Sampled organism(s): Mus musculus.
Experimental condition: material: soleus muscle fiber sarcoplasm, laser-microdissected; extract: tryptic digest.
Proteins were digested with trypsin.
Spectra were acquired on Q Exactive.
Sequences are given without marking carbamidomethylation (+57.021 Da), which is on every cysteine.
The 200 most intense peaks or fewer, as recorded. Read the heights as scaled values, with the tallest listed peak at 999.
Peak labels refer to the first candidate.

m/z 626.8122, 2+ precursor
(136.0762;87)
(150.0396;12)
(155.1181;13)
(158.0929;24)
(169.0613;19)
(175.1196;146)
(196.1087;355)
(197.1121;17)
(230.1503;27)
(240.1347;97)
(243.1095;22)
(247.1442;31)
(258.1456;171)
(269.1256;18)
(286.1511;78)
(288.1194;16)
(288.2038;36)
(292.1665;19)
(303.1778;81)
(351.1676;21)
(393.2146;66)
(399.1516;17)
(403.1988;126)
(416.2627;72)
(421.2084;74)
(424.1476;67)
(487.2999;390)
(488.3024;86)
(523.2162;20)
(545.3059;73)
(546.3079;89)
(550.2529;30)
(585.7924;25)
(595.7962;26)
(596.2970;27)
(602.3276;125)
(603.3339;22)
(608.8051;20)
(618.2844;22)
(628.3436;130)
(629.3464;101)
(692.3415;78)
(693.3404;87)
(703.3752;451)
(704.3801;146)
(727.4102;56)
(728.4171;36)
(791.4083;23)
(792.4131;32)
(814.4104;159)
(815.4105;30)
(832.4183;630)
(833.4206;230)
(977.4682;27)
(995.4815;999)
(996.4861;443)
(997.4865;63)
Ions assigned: 175.1196 y1 | 303.1778 y2 | 416.2627 y3 | 487.2999 y4 | 602.3276 y5 | 703.3752 y6 | 832.4183 y7 | 995.4815 y8 | 258.1456 b2 | 421.2084 b3 | 550.2529 b4 | 158.0929 y1-NH3 | 286.1511 y2-NH3 | 814.4104 y7-H2O | 977.4682 y8-H2O | 240.1347 b2-H2O | 403.1988 b3-H2O | 230.1503 a2 | 393.2146 a3 | 288.1194 internal TDA | 136.0762 imm(Y) | 488.3024 y4 isotope | 603.3339 y5 isotope | 704.3801 y6 isotope | 815.4105 y7-H2O isotope | 833.4206 y7 isotope | 996.4861 y8 isotope | 997.4865 y8 2nd isotope
Candidate: TK(fo)YETDAIQR
Confidence: 0.65
Alternatives: (fo)-TKYETDAIQR (prob. 0.20)
Positional isomers that this scan does not fully resolve.
Neutral mass: 1251.610 Da